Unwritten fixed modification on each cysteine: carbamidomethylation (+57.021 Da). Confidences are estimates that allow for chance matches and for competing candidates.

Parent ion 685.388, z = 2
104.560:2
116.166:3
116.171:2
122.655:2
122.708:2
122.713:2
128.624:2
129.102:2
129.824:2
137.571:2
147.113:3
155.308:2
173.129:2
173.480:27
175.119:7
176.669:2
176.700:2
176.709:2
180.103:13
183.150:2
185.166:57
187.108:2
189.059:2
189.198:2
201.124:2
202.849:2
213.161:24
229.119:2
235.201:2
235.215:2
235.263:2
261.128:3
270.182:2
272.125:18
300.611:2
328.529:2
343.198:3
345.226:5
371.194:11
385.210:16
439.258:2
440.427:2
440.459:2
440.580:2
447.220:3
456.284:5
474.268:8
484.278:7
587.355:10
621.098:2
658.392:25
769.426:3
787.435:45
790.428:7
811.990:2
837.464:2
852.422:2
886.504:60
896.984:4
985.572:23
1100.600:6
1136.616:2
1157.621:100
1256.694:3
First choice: LVGDVVEAIEAVR - 0.99
Modifications: none; Elemental formula: C60H104N16O20; Calculated monoisotopic mass: 1368.7613 Da; Share of listed intensity explained: 78%; Bond coverage: 11 of 12; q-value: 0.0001; Source protein: Methyl-accepting chemotaxis protein (DVU_2738, Q727W6); Residues the ladder does not order: A11-V12
Peak annotations:
* 175.119 = y(1)
* 185.166 = a(2)
* 201.124 = int(VE-CO)
* 213.161 = b(2)
* 229.119 = int(VE)
* 270.182 = b(3)
* 272.125 = int(VGD)
* 345.226 = y(3)
* 371.194 = int(VGDV)
* 385.210 = b(4)
* 456.284 = a(5)
* 474.268 = y(4)
* 484.278 = b(5)
* 587.355 = y(5)
* 658.392 = y(6)
* 769.426 = y(7)-H2O
* 787.435 = y(7)
* 886.504 = y(8)
* 985.572 = y(9)
* 1100.600 = y(10)
* 1157.621 = y(11)
* 1256.694 = y(12)

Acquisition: Species sampled: Nitratidesulfovibrio vulgaris str. Hildenborough. Conditions of this sample: strain: Hildenborough DSM 644; material: whole cell pellet; treatment: no sulfamethoxazole; dose: 0 µM; medium: hydrogen, acetate, sulfate; time: day 31, late stationary phase; extract: tryptic digest of crude extract. Digestion: trypsin. Instrument: Orbitrap Fusion; fragmentation: HCD.